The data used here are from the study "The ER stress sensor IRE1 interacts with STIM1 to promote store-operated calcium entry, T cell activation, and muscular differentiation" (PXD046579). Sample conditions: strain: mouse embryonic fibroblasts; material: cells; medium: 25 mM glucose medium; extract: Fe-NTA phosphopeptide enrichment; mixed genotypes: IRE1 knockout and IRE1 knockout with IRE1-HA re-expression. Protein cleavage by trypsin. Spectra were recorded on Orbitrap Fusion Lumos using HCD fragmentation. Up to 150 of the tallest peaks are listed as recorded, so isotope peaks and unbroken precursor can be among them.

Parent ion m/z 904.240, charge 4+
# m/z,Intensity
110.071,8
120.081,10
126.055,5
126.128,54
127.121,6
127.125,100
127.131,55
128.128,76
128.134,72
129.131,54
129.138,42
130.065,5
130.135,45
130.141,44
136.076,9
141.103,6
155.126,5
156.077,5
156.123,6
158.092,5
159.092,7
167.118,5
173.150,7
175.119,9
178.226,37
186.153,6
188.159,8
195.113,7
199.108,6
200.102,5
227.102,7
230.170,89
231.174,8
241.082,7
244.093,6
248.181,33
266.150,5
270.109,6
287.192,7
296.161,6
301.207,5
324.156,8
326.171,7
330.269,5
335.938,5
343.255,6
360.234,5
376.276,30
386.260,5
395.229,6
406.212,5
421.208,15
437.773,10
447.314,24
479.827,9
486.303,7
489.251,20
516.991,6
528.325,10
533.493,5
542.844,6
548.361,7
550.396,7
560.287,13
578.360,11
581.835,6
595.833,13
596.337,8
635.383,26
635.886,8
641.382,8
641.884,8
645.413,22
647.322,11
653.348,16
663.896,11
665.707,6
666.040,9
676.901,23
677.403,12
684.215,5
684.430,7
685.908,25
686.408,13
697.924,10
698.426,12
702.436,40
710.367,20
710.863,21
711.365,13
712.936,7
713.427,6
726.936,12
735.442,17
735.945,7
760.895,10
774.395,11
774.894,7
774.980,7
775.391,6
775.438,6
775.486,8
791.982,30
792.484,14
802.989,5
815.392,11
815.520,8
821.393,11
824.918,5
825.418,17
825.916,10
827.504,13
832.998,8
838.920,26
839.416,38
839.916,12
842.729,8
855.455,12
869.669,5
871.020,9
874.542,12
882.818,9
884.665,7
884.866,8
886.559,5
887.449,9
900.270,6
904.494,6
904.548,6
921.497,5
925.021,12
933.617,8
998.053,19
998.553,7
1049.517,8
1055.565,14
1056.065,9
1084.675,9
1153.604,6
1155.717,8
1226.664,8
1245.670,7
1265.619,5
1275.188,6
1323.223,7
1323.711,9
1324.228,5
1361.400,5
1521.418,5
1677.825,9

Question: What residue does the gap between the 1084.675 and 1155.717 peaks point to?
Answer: The separation is 71.042, consistent with alanine (A) at residue mass 71.037.

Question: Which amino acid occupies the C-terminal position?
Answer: That is lysine (K).

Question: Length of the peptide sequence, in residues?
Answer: Its length is 29 residues.

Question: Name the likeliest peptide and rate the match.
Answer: [TMT6plex]-K[TMT6plex]SAEPLANTVLASETEEEGNAQALGPTAK[TMT6plex]
Confidence: 99%
Could also be: none

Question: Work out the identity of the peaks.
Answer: y_1+ = 376.276, y_2+ = 447.314, y_3+ = 548.361, y_4+ = 645.413, y_5+ = 702.436, y_6+ = 815.520, y_7+ = 886.559, b_4+ = 874.542, b_4++ = 437.773, b_5++ = 486.303, b_6+ = 1084.675, b_6++ = 542.844, b_7+ = 1155.717, b_7++ = 578.360, b_8++ = 635.383, b_9++ = 685.908, b_10++ = 735.442, b_11++ = 791.982, b_12++ = 827.504, b_13++ = 871.020, y_5-H2O+ = 684.430, b_9-H2O++ = 676.901, internal PLANTV = 596.337, whole tag = 230.170, tag reporter = 126.128, tag reporter = 127.121, tag reporter = 127.125, tag reporter = 127.131, tag reporter = 128.128, tag reporter = 128.134, tag reporter = 129.131, tag reporter = 129.138, tag reporter = 130.135, tag reporter = 130.141, whole tag 13C = 231.174, b_8++ 13C = 635.886, b_9-H2O++ 13C = 677.403, b_9++ 13C = 686.408, b_10++ 13C = 735.945, b_11++ 13C = 792.484

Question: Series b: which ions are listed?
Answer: b4, b5, b6, b7, b8, b9, b10, b11, b12 and b13.